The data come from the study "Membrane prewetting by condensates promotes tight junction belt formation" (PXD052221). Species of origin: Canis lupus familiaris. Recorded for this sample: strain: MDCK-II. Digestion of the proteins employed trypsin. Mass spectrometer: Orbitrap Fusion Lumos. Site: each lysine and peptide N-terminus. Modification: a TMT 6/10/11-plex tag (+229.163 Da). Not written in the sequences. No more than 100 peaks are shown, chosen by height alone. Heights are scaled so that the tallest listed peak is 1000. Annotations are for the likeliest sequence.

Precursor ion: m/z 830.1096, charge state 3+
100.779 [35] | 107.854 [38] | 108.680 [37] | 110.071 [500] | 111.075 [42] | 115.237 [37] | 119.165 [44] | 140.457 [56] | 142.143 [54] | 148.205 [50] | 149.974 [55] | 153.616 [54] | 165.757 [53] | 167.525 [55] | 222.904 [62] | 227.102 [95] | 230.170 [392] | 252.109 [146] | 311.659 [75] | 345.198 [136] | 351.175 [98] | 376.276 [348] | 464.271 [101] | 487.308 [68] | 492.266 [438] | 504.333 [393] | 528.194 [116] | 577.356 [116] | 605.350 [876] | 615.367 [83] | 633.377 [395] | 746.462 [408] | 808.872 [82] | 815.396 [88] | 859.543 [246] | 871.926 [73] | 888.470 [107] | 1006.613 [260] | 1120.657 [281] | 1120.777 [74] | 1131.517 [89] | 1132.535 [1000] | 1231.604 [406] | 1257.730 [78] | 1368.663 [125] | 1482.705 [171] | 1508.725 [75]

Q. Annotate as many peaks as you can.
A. y1 = 376.28 | y2 = 504.33 | y3 = 633.38 | y4 = 746.46 | y5 = 859.54 | y6 = 1006.61 | y7 = 1120.66 | b1 = 345.20 | b2 = 492.27 | b3 = 605.35 | b6 = 888.47 | b8 = 1132.54 | b9 = 1231.60 | b10 = 1368.66 | b11 = 1482.71 | b12++ = 815.40 | b13++ = 871.93 | y2-NH3 = 487.31 | y3-H2O = 615.37 | a2 = 464.27 | a3 = 577.36 | int. PE = 227.10 | int. HN = 252.11 | int. VHN = 351.18 | int. PEGED = 528.19 | imm H = 110.07 | intact tag = 230.17 | imm H M+1 = 111.08

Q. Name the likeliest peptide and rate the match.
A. DFLPEGEDVHNFLLEQK (prob. 0.99)

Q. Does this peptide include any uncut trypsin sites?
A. Missed cleavages: none.